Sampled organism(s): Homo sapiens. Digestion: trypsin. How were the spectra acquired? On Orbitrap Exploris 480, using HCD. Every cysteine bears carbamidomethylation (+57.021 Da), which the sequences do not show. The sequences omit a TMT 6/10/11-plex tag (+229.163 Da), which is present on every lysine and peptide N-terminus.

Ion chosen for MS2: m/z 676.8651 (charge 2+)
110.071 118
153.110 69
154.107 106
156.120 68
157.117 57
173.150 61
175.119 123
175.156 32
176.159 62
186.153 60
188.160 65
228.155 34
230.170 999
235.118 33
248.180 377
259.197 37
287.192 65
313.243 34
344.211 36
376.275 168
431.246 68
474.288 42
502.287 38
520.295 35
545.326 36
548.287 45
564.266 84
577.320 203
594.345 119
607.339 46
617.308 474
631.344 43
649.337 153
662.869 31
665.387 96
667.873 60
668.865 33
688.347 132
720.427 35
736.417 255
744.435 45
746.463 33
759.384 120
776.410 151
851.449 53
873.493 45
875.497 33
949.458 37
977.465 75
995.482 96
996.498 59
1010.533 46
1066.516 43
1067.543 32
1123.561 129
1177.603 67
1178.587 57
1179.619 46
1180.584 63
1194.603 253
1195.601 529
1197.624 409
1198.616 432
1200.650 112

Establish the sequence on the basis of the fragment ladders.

The precursor appears at m/z 676.8651 with charge 2+; its neutral mass is 1351.716 Da.

Series: y; read from: C-terminus; start: water plus a proton (19.018):
y1 376.275: +357.257 = K(+229.16)
y? 594.345: +218.070 = maybe A + M(+15.99), or M + S; order not shown
y? 665.387: +71.042 = A
y? 736.417: +71.030 = A
y? 851.449: +115.032 = D
The whole peptide (MH+) lies 501.27 above the last y ion, matching unidentified residues

The b series goes from the N-terminus, and its starting value is a proton (1.007):
b1 287.192: +286.185 = G with the terminal +229.16
b2 344.211: +57.019 = G
b3 431.246: +87.035 = S
b4 502.287: +71.041 = A
b5 617.308: +115.021 = D
b6 688.347: +71.039 = A
b7 759.384: +71.037 = A
b? 977.465: +218.081 = maybe A + M(+15.99), or M + S; order not shown
How far from the last b ion to MH+ minus water? 357.25 = K(+229.16)

These steps get as far as GGSADAA[218.081]K, leaving the gaps open.

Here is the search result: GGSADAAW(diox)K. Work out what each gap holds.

218.081 Da is W(diox), whose residues add up to 218.069.
The peptide's calculated mass is 1351.714 Da.

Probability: 0.90
Labelled peaks:
376.28 y1
594.35 y2
665.39 y3
736.42 y4
851.45 y5
287.19 b1
344.21 b2
431.25 b3
502.29 b4
617.31 b5
688.35 b6
759.38 b7
977.47 b8
577.32 y2-NH3
259.20 a1
474.29 a4
949.46 a8
230.17 intact tag